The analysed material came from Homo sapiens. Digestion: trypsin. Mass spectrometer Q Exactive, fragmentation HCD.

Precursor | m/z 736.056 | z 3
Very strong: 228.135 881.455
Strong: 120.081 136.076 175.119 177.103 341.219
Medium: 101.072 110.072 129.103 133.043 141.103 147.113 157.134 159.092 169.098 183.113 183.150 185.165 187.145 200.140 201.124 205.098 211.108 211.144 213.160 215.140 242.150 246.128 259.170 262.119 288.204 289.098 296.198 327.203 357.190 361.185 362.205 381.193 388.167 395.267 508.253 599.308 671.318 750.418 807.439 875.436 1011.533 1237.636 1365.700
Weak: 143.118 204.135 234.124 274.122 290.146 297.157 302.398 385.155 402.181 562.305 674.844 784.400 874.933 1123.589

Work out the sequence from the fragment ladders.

At charge 3+, a precursor m/z of 736.056 gives a neutral mass of 2205.146 Da.

For the y series, read from the C-terminus and start from water plus a proton (19.018):
y1 175.119: +156.101 = R
y2 290.146: +115.027 = D
y3 361.185: +71.039 = A
y4 508.253: +147.068 = F
y5 671.318: +163.065 = Y
y6 784.400: +113.082 = L/I
y7 881.455: +97.055 = P
y 1123.589: +242.134 = perhaps E + L/I, or K + N (order unknown)
y 1237.636: +114.047 = N
y 1365.700: +128.064 = Q
From the end of the y ladder to the whole peptide (MH+): 840.45 = a stretch of undetermined residues

b series from the N-terminal end, starting value H+ (1.007):
b2 228.135: +227.128 = perhaps A + R, or L/I + N, or Q + V (order unknown)
b3 341.219: +113.084 = L/I

From b 341.219, y 1365.700 and the neutral mass: 500.24 = a stretch of undetermined residues

So far the sequence reads (227.128 Da)L(500.24 Da)QN(242.134 Da)PLYFADR, with masses in place of the unread parts. Each L may be isoleucine.

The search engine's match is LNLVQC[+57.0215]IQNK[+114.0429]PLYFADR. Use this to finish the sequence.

LN accounts for the 227.128 gap (calc. 227.127).
VQC[+57.0215]I accounts for the 500.24 gap (calc. 500.242).
K[+114.0429] accounts for the 242.134 gap (calc. 242.138).
The peptide's calculated mass is 2205.136 Da.

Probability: 99%
Peaks accounted for: y1 +R = 175.119, y2 +D = 290.146, y3 +A = 361.185, y4 +F = 508.253, y5 +Y = 671.318, y6 +L = 784.400, y7 +P = 881.455, y8 +K[+114.0429] = 1123.589, y8^2 = 562.305, y9 +N = 1237.636, y10 +Q = 1365.700, b2 +LN = 228.135, b3 +L = 341.219, y10-NH3^2 = 674.844, y13-H2O^2 = 874.933, b2-NH3 = 211.108, a2 = 200.140, int(PL-CO) = 183.150, int(LV-CO) = 185.165, int(PL) = 211.144, int(LV) = 213.160, int(IQ) = 242.150, int(C[+57.0215]I-CO) = 246.128, int(C[+57.0215]I) = 274.122, int(QC[+57.0215]) = 289.098, int(NLV) = 327.203, int(NK[+114.0429]) = 357.190, int(VQC[+57.0215]) = 388.167, int(QC[+57.0215]I) = 402.181, immonium Q = 101.072, immonium F = 120.081, immonium C(cam) = 133.043, immonium Y = 136.076, y13-H2O^2 iso1 = 875.436